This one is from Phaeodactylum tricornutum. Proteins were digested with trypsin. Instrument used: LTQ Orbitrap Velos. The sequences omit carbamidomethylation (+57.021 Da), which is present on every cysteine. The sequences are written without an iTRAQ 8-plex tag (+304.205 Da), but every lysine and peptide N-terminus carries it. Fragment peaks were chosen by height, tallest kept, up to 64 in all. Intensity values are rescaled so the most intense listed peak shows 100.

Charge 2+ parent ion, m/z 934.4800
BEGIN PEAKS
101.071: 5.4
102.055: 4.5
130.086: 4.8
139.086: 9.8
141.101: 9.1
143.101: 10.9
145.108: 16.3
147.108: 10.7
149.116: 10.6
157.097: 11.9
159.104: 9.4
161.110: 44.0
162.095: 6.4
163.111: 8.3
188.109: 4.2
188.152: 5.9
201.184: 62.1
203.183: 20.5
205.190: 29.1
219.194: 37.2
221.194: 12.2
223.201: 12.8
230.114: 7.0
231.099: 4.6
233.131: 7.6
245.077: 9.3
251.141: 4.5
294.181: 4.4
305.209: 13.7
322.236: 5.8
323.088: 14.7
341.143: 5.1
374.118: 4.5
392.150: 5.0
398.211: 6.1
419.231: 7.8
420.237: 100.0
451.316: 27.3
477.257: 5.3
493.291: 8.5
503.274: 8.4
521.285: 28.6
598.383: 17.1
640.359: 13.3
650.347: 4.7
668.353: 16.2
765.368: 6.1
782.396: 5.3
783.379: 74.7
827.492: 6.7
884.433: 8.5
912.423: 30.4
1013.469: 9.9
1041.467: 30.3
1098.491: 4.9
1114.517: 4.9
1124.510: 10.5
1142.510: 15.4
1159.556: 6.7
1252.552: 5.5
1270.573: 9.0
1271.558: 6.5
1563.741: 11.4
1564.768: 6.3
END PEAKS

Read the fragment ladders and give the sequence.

From precursor m/z 934.4800 and charge 2+, the neutral mass comes to 1866.945 Da.

Beginning at water plus a proton (19.018), read the y ions from the C-terminus:
y1 451.316: +432.298 = K(+304.21)
y2 598.383: +147.067 = F
y4 827.492: +229.109 = a gap, perhaps Q + T
Beyond the last y ion, up to the whole peptide (MH+): 1040.46 = an unassigned stretch

b ions in order from the N-terminus, measured from a proton (1.007):
b1 420.237: +419.230 = D with the terminal +304.21
b2 521.285: +101.048 = T
b3 668.353: +147.068 = F
b4 783.379: +115.026 = D
b5 912.423: +129.044 = E
b6 1041.467: +129.044 = E
b7 1142.510: +101.043 = T
b8 1270.573: +128.063 = Q
Beyond the last b ion, up to the whole peptide (MH+, less water): 579.37 = a gap, perhaps F + K(+304.21)

The sequence assigned to this spectrum is DTFDEETQFK, and its computed mass is 1866.946 Da.

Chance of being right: 0.99
Annotation: 101.071 = imm. Q; 102.055 = imm. E; 230.114 = TQ internal; 245.077 = DE internal; 305.209 = tag ion; 374.118 = DEE internal; 420.237 = b(1); 451.316 = y(1); 493.291 = a(2); 503.274 = b(2)-H2O; 521.285 = b(2); 598.383 = y(2); 640.359 = a(3); 650.347 = b(3)-H2O; 668.353 = b(3); 765.368 = b(4)-H2O; 783.379 = b(4); 827.492 = y(4); 912.423 = b(5); 1013.469 = a(6); 1041.467 = b(6); 1114.517 = a(7); 1124.510 = b(7)-H2O; 1142.510 = b(7); 1252.552 = b(8)-H2O; 1270.573 = b(8)